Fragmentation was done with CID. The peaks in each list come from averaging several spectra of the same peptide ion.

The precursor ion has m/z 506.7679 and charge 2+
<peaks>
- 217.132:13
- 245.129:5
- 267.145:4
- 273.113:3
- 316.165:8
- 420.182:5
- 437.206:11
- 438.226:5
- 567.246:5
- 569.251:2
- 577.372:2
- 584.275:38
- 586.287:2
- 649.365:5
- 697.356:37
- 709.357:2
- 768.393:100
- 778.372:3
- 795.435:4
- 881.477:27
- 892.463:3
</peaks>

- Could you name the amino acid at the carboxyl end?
  Arginine, R.

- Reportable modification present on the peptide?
  The answer is no.

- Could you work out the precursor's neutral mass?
  1011.521 Da = 2 × (m/z − 1.00728).

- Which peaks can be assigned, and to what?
  217.132 [a2+], 245.129 [b2+], 273.113 [y2-NH3+], 316.165 [b3+], 420.182 [y3-NH3+], 437.206 [y3+], 567.246 [y4-NH3+], 584.275 [y4+], 697.356 [y5+], 768.393 [y6+], 881.477 [y7+]

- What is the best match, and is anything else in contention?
    MLALFFDR [0.99]

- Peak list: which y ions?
  y3, y4, y5, y6 and y7.

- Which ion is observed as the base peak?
  Ion y6+ is the peak at m/z 768.393: the last 6 residues (ALFFDR), charge 1+.

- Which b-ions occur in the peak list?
  b2 and b3.